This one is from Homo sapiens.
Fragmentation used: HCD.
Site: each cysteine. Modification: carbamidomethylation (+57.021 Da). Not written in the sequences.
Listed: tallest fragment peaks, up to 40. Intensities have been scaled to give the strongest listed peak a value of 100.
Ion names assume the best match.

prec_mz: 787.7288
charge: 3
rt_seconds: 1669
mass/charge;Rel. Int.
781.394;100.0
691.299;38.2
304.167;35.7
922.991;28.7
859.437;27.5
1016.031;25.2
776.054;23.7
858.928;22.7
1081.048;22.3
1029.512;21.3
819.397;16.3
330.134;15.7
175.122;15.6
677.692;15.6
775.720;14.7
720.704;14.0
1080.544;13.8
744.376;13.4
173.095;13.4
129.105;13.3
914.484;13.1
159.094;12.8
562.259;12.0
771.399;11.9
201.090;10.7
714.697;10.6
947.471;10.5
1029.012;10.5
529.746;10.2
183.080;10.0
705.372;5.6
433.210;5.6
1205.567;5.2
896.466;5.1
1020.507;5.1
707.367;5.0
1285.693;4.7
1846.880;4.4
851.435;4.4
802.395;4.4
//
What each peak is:
- 175.122: y1
- 304.167: y2
- 433.210: y3
- 562.259: y4
- 691.299: y5
- 819.397: y6
- 858.928: y13++
- 859.437: y13++ isotope
- 914.484: y14-NH3++
- 922.991: y14++
- 947.471: y7
- 1020.507: b16-H2O++
- 1029.512: b16++
Possible identities: {"[Carbamyl]-SEKEKEELERLQKEEEER": "fairly high, 90%"}
Chemical formula: C96H161N29O40
Calculated mass: 2360.1456 Da
Precursor error: +8.0 ppm
Protein match: Calcium-dependent secretion activator 1 (CADPS, Q9ULU8)
Position in protein: 98-115
Taxon: Homo sapiens